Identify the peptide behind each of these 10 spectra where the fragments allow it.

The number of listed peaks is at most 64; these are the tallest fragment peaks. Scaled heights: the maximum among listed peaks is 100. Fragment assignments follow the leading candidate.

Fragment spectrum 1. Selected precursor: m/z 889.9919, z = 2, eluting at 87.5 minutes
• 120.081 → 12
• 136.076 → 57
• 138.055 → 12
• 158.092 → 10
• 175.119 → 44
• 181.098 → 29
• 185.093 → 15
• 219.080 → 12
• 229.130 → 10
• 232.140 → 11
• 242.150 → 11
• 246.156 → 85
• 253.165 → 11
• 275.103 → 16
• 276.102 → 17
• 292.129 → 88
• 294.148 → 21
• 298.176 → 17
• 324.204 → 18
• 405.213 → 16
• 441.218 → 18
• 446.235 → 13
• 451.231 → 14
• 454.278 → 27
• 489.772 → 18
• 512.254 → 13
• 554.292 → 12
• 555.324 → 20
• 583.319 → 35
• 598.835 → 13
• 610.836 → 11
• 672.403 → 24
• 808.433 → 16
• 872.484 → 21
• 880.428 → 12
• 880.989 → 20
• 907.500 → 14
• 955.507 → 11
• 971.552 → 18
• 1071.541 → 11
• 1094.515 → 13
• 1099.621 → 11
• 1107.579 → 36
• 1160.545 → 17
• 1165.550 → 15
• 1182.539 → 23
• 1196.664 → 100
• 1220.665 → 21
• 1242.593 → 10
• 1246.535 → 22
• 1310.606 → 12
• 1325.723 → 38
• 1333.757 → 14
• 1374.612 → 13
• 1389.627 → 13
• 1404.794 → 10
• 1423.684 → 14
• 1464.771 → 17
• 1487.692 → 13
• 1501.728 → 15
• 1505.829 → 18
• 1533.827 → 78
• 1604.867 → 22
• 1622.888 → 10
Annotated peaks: y1 +R = 175.119 | y2 +A = 246.156 | y4 +AE = 446.235 | y6 +LL = 672.403 | y8 +AE = 872.484 | y9 +V = 971.552 | y10 +Q = 1099.621 | y11 +P = 1196.664 | y11++ = 598.835 | b7 = 808.433 | b8 +V = 907.500 | b9++ +A = 489.772 | b10 +E = 1107.579 | b10++ = 554.292 | b11 +L = 1220.665 | b11++ = 610.836 | b12 +L = 1333.757 | b13 +A = 1404.794 | b14 +E = 1533.827 | b15 +A = 1604.867 | y2-NH3 = 229.130 | a2 = 158.092 | precursor-H2O++ = 880.989
Proposed peptide: (carb)-AALRQPQVAELLAEAR (fairly high)

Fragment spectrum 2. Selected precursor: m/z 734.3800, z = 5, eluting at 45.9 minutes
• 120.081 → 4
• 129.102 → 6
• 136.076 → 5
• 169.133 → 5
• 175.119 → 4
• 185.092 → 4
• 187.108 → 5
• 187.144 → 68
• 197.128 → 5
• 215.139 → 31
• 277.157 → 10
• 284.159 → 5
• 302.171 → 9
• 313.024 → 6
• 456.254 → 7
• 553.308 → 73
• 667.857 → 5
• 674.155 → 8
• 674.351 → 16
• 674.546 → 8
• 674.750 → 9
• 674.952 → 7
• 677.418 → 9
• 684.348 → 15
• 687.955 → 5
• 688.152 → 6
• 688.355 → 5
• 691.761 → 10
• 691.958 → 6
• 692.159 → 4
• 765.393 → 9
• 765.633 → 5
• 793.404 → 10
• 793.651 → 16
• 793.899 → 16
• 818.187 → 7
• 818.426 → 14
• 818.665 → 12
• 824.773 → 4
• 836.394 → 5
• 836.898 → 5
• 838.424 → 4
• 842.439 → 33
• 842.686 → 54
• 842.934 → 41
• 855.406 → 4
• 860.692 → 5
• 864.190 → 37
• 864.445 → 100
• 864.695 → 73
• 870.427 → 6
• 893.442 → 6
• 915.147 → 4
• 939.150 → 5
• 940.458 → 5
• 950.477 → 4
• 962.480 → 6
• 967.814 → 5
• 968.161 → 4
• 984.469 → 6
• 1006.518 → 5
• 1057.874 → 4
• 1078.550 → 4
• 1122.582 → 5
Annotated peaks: y1 +R = 175.119 | y4 +PPS = 456.254 | y5 +P = 553.308 | y5++ = 277.157 | y6 +M = 684.348 | y7 +W = 870.427 | y8 +N = 984.469 | b2 +TL = 215.139 | b3 +S = 302.171 | b2-H2O = 197.128 | b3-H2O = 284.159 | a2 = 187.144 | F immonium = 120.081
Proposed peptide: TLSPVLESPRDLQFSEIRETSAKVNWMPPPSR (fairly high)

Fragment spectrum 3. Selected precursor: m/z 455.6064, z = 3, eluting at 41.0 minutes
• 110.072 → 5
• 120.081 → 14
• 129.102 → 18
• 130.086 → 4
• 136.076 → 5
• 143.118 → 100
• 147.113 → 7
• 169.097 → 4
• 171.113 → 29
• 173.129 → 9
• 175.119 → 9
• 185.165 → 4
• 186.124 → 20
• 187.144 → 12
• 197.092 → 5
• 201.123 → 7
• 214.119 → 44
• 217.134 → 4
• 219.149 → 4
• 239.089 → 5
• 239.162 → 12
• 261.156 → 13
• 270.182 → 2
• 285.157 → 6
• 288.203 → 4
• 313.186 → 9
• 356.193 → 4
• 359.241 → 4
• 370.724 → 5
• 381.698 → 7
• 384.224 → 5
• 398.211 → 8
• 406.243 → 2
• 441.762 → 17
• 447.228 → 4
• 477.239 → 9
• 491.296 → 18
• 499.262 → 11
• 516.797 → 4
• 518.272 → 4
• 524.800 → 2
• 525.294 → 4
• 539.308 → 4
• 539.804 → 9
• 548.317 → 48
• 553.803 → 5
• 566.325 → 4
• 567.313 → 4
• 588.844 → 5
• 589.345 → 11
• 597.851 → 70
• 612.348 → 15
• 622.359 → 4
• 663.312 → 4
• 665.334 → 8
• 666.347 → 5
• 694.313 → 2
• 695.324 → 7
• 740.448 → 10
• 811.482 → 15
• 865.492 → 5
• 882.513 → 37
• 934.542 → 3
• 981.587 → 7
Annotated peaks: y1 +K = 147.113 | y2 +N = 261.156 | y3 +H = 398.211 | y4 +T = 499.262 | y5 +L = 612.348 | y6 +K = 740.448 | y6++ = 370.724 | y7 +A = 811.482 | y7++ = 406.243 | y8 +A = 882.513 | y8++ = 441.762 | y9 +V = 981.587 | y9++ = 491.296 | y10++ +N = 548.317 | y11++ +V = 597.851 | b2 +GL = 171.113 | b3 +V = 270.182 | b4 +N = 384.224 | y1-H2O = 129.102 | y1-NH3 = 130.086 | y8-NH3 = 865.492 | y10-H2O++ = 539.308 | y10-NH3++ = 539.804 | y11-H2O++ = 588.844 | a2 = 143.118 | int. VN-CO = 186.124 | int. VN = 214.119 | int. NVA = 285.157 | int. VNV = 313.186 | int. NVAA = 356.193 | H immonium = 110.072
Proposed peptide: GLVNVAAKLTHNK (high)

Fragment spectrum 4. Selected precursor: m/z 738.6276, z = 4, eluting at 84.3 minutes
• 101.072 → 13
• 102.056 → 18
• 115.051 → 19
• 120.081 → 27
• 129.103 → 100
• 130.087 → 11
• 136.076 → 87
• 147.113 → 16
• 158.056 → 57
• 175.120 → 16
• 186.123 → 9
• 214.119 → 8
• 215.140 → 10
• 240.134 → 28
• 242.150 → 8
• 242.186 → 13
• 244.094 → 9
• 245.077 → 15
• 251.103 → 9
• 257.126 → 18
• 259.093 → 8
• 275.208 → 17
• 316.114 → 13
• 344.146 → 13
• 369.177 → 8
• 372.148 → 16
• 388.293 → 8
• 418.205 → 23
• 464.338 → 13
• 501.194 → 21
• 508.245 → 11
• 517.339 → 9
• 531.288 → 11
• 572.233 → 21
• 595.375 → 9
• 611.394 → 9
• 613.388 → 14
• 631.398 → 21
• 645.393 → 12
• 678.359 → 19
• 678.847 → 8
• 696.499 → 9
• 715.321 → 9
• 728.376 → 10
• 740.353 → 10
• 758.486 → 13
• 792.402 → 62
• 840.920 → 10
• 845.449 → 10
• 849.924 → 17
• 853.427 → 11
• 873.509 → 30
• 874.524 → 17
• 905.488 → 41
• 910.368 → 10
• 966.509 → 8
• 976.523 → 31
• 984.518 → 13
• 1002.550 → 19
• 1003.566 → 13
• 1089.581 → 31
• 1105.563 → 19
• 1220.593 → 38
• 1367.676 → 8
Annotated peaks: y1 +K = 147.113 | y2 +K = 275.208 | y3 +I = 388.293 | y4 +E = 517.339 | y5 +Q = 645.393 | y6 +L = 758.486 | y7 +D = 873.509 | y8 +E = 1002.550 | y9 +S = 1089.581 | y11 +DY = 1367.676 | b8 = 984.518 | b11++ +KED = 678.847 | b12++ +V = 728.376 | b13++ +Q = 792.402 | b14++ +D = 849.924 | y1-H2O = 129.103 | y1-NH3 = 130.087 | b2-H2O = 240.134 | b3-H2O = 369.177 | b6-H2O = 740.353 | b7-H2O = 853.427 | b8-H2O = 966.509 | b14-H2O++ = 840.920 | a1 = 102.056 | int. EDV = 344.146 | Q immonium = 101.072 | Y immonium = 136.076
Proposed peptide: EKEELELLKEDVQDYSEDLQEIKK isolated at M+1 (fairly high)

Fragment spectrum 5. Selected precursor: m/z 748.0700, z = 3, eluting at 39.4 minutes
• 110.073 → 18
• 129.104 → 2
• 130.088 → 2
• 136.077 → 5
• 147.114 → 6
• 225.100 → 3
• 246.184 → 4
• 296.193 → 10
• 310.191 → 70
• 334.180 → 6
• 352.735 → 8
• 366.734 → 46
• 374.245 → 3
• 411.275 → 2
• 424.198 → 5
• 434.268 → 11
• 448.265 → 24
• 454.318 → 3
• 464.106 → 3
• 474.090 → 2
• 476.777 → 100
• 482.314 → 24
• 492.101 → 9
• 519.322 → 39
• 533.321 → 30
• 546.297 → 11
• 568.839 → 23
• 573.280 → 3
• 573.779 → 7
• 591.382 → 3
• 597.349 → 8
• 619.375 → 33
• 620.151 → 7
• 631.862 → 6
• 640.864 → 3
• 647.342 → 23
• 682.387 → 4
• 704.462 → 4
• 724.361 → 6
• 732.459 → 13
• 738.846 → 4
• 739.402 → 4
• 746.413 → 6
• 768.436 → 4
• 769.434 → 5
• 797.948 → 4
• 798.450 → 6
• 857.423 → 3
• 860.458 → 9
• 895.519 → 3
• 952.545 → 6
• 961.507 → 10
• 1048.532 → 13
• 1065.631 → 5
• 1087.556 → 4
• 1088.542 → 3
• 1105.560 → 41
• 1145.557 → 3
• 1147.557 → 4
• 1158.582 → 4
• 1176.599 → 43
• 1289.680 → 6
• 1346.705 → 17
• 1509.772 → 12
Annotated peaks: y1 +K = 147.114 | y2 +V = 246.184 | y3 +Q = 374.245 | y5 +GD = 546.297 | y6 +T = 647.342 | y7 +V = 746.413 | y8 +N = 860.458 | y9 +T = 961.507 | y10 +S = 1048.532 | y11 +G = 1105.560 | y12 +A = 1176.599 | y13 +I = 1289.680 | y14 +G = 1346.705 | y15 +Y = 1509.772 | y1-H2O = 129.104 | y1-NH3 = 130.088 | y11-H2O = 1087.556 | y11-NH3 = 1088.542 | y12-H2O = 1158.582 | int. LYG = 334.180 | H immonium = 110.073 | Y immonium = 136.077
Proposed peptide: (ac)-KAGIAHLYGIAGSTNVTGDQVK (high)

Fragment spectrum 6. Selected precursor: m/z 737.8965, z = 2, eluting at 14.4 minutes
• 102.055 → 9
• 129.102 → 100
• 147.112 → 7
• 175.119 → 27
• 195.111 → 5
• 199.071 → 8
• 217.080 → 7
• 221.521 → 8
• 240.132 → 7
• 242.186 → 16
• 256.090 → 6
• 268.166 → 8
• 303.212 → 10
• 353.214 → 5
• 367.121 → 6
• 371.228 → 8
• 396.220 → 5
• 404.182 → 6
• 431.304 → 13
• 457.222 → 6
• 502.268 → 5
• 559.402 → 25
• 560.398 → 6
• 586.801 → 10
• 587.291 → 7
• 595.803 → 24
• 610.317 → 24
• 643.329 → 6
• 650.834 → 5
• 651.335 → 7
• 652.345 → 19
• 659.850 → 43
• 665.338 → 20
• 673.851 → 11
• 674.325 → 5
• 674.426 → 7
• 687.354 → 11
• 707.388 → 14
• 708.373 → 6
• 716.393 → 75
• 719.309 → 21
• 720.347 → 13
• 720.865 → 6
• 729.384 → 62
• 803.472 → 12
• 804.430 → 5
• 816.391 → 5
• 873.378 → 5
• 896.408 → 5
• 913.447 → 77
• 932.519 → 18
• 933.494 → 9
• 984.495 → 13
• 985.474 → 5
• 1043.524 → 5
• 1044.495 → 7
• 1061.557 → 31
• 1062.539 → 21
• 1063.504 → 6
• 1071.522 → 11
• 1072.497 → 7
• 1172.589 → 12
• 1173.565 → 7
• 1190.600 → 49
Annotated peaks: y1 +K = 147.112 | y2 +R = 303.212 | y3 +K = 431.304 | y4 +K = 559.402 | y5 +D = 674.426 | y6 +E = 803.472 | y7 +E = 932.519 | y8 +E = 1061.557 | y9 +E = 1190.600 | y9++ = 595.803 | y10++ +K = 659.850 | b8 = 1044.495 | b9 +K = 1172.589 | b9++ = 586.801 | y9-NH3 = 1173.565 | y9-NH3++ = 587.291 | y10-H2O++ = 650.834 | y10-NH3++ = 651.335 | b2-NH3 = 268.166 | b3-H2O = 396.220 | a1 = 129.102 | precursor-NH3++ = 729.384 | E immonium = 102.055
Proposed peptide: (carb)-LKEEEEDKKRK (high)
Looks chimeric with: EGSESAPEGQAQQR, 2+, precursor 737.33. Ions: y1 = 175.119 | y6 = 687.354 | y7 = 816.391 | y8 = 913.447 | y10 = 1071.522

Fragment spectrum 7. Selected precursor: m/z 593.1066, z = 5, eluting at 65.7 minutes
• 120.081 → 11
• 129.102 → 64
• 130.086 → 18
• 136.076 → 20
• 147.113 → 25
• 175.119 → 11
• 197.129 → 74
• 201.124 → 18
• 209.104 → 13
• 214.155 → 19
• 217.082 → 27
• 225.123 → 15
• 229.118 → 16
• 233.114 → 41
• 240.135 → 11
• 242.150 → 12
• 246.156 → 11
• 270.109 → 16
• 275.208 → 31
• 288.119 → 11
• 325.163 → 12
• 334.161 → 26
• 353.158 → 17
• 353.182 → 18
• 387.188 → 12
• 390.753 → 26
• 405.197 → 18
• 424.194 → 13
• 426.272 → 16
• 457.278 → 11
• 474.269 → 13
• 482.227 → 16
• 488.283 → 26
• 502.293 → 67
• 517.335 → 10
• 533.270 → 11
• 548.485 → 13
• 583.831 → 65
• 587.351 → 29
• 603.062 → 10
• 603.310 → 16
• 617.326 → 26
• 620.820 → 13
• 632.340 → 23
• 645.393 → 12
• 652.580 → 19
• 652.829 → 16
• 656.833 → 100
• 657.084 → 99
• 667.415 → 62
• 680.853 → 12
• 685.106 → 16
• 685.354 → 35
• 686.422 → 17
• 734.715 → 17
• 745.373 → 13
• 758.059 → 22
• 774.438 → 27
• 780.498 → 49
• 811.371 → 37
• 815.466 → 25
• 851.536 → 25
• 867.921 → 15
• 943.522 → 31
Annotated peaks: y1 +K = 147.113 | y2 +K = 275.208 | y4 +IE = 517.335 | y5 +Q = 645.393 | y6 +E = 774.438 | y8++ +TK = 502.293 | y10++ +DD = 617.326 | y19+++ = 758.059 | b2 +(pyro)-QL = 225.123 | y1-H2O = 129.102 | y1-NH3 = 130.086 | a2 = 197.129 | int. GSAH = 353.158 | F immonium = 120.081
Proposed peptide: (pyro)-QLLGSAHAVEVFHREADDTKEQIEKK (fairly high)

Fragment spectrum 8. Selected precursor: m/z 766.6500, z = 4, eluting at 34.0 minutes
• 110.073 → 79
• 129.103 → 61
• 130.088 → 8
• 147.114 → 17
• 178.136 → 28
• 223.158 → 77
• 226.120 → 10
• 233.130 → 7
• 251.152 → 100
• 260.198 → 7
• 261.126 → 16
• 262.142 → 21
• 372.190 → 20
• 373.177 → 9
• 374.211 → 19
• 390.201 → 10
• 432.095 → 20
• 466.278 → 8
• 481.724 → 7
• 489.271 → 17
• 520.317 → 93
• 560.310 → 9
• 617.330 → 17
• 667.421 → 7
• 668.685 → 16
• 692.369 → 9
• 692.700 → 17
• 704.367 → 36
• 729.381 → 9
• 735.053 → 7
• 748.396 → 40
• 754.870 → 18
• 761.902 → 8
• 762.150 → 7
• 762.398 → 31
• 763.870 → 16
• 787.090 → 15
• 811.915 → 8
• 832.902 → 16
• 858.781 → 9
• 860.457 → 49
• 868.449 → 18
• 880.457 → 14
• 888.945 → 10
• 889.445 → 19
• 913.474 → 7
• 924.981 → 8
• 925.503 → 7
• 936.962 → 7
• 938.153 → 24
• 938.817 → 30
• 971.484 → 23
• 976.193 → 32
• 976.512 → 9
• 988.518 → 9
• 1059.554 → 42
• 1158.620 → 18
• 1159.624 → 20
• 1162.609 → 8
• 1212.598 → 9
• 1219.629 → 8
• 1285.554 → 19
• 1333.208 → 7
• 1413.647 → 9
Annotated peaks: y1 +K = 147.114 | y2 +D = 262.142 | y3 +Q = 390.201 | y4 +V = 489.271 | y5 +A = 560.310 | y6 +G = 617.330 | y7 +S = 704.367 | y9 +GV = 860.457 | y10 +Q = 988.518 | y11 +A = 1059.554 | y12 +V = 1158.620 | y24+++ = 880.457 | y27+++ +LSS = 976.193 | b2 +HL = 251.152 | b14++ = 832.902 | b15++ +I = 889.445 | b18+++ +KVA = 692.700 | y1-H2O = 129.103 | y1-NH3 = 130.088 | y3-H2O = 372.190 | y3-NH3 = 373.177 | y10-NH3 = 971.484 | a2 = 223.158 | precursor-H2O++++ = 762.150 | precursor-NH3++++ = 762.398 | H immonium = 110.073 | y12 isotope = 1159.624
Proposed peptide: HLSSQN(deam)RYFSEADKIKVAQGVSGAVQDK (low); or HLSSQ(deam)NRYFSEADKIKVAQGVSGAVQDK (low)
Localization is not certain.

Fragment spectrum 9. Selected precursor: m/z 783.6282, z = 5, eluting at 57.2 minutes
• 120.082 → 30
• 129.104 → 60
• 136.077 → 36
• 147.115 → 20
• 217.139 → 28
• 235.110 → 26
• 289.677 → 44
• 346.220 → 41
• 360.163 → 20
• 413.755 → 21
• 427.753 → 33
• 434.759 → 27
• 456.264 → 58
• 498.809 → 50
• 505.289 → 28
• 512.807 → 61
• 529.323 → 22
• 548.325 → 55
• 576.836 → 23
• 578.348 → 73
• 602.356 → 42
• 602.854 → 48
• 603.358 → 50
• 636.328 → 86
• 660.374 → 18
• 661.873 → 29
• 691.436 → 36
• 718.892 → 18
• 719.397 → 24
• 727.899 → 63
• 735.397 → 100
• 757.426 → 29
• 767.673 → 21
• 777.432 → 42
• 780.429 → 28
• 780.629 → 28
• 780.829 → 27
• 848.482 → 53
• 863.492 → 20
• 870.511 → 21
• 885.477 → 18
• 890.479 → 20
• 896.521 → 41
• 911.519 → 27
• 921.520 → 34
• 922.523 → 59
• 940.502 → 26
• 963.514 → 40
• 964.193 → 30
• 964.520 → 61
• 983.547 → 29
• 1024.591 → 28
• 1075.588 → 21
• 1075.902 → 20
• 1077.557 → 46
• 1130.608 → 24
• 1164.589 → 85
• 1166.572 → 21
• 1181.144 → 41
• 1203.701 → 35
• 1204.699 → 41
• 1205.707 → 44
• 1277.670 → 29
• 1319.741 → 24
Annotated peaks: y1 +K = 147.115 | y4 +NML = 505.289 | y5 +M = 636.328 | y6 +V = 735.397 | y7 +L = 848.482 | y8 +D = 963.514 | y9 +N = 1077.557 | y10 +S = 1164.589 | y11 +L = 1277.670 | y20++ = 1130.608 | y21++ +T = 1181.144 | y26+++ = 940.502 | b6 = 578.348 | b6++ = 289.677 | b7 +L = 691.436 | b7++ = 346.220 | b8++ +Y = 427.753 | b9 +G = 911.519 | b9++ = 456.264 | b10++ +I = 512.807 | b11++ +A = 548.325 | b12++ +G = 576.836 | b15++ +STN = 727.899 | b16++ +V = 777.432 | y1-H2O = 129.104 | y16-NH3++ = 922.523 | b3-H2O++ = 120.082 | b14-H2O++ = 661.873 | b15-H2O++ = 718.892 | Y immonium = 136.077 | b15-H2O++ isotope = 719.397
Proposed peptide: KAGIAHLYGIAGSTNVTGDQVKKLDVLSNDLVMNMLK (high)

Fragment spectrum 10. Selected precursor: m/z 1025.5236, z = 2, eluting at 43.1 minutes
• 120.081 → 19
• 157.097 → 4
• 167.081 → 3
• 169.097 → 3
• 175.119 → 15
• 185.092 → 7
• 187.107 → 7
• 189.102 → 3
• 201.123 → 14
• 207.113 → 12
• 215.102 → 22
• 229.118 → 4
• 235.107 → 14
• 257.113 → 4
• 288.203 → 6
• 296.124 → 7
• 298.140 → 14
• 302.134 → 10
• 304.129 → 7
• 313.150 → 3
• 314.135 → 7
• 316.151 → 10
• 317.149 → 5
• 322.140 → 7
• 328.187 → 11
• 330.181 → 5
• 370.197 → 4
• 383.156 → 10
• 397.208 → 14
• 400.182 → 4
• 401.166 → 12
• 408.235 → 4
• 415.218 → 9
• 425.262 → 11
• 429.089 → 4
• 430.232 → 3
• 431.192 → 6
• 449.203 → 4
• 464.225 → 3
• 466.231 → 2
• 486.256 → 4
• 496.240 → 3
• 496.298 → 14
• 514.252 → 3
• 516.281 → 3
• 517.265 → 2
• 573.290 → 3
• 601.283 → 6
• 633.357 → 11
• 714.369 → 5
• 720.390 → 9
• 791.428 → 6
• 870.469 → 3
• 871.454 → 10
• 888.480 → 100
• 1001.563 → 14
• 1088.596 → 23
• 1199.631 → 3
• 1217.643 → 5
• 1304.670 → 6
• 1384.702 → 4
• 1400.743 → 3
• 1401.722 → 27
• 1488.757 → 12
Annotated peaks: y1 +R = 175.119 | y2 +L = 288.203 | y3 +H = 425.262 | y4 +A = 496.298 | y5 +H = 633.357 | y6 +S = 720.390 | y7 +A = 791.428 | y8 +P = 888.480 | y9 +L = 1001.563 | y10 +S = 1088.596 | y11 +Q(deam) = 1217.643 | y12 +S = 1304.670 | y13 +P = 1401.722 | y14 +S = 1488.757 | b2 +VD = 215.102 | b3 +L = 328.187 | b4 +S = 415.218 | y3-NH3 = 408.235 | y8-H2O = 870.469 | y8-NH3 = 871.454 | y11-H2O = 1199.631 | y13-NH3 = 1384.702 | b4-H2O = 397.208 | a2 = 187.107 | int. SP-CO = 157.097 | int. SP-H2O = 167.081 | int. PA = 169.097 | int. SP = 185.092 | int. LS = 201.123 | int. SF-CO = 207.113 | int. DL = 229.118 | int. SF = 235.107 | int. PSQ(deam)-H2O = 296.124 | int. DLS-H2O = 298.140 | int. SFS-H2O = 304.129 | int. PSQ(deam) = 314.135 | int. DLS = 316.151 | int. SFS = 322.140 | int. SPSQ(deam) = 401.166 | int. PASHA = 464.225 | int. PSQ(deam)SL = 514.252 | int. PASHAH = 601.283 | F immonium = 120.081
Proposed peptide: VDLSFSPSQ(deam)SLPASHAHLR (high)

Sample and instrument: The sample derives from Homo sapiens. Enzymatic digestion was performed using trypsin. These are HCD spectra.